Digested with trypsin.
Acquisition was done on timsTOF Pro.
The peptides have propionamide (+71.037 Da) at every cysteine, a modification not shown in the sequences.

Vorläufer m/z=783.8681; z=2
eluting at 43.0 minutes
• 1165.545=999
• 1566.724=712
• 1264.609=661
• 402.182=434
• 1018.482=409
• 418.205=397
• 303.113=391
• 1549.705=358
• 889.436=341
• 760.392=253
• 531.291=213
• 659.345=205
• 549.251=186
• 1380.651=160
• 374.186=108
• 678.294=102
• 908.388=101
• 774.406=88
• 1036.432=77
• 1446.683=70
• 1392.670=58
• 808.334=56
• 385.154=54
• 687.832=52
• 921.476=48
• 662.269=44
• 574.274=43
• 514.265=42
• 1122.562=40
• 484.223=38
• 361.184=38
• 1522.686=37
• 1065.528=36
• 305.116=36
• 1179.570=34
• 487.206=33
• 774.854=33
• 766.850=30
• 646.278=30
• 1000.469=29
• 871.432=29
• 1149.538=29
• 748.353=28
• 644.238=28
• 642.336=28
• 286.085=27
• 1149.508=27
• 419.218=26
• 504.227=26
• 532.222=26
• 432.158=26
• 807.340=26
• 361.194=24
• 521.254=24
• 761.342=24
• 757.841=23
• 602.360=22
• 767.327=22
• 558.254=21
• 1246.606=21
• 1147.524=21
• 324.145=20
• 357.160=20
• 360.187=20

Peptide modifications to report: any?
No, none.

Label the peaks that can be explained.
361.18 -> y3 +GER; 418.21 -> y4 +G; 531.29 -> y5 +I; 659.35 -> y6 +Q; 760.39 -> y7 +T; 889.44 -> y8 +E; 1018.48 -> y9 +E; 1165.55 -> y10 +F; 1264.61 -> y11 +V; 1392.67 -> y12 +Q; 303.11 -> b2 +CQ; 402.18 -> b3 +V; 549.25 -> b4 +F; 678.29 -> b5 +E; 807.34 -> b6 +E; 908.39 -> b7 +T; 1036.43 -> b8 +Q; 1149.54 -> b9 +I; 514.27 -> y5-NH3; 871.43 -> y8-H2O; 1000.47 -> y9-H2O; 1147.52 -> y10-H2O; 574.27 -> y10-H2O++; 1246.61 -> y11-H2O; 687.83 -> y12-H2O++; 286.09 -> b2-NH3; 385.15 -> b3-NH3; 532.22 -> b4-NH3; 374.19 -> a3; 521.25 -> a4; 774.85 -> precursor-H2O++; 1566.72 -> precursor

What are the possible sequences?
CQVFEETQIGGER
ID confidence: confident

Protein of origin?
T-complex protein 1 subunit eta (CCT7, Q99832), residues 345 to 357.

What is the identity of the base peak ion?
m/z 1165.545, ion y10, the last 10 residues (FEETQIGGER), charge 1+.

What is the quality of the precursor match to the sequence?
Taking 783.8645 as the calculated m/z, the error equals +4.6 ppm.

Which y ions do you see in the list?
y3, y4, y5, y6, y7, y8, y9, y10, y11 and y12.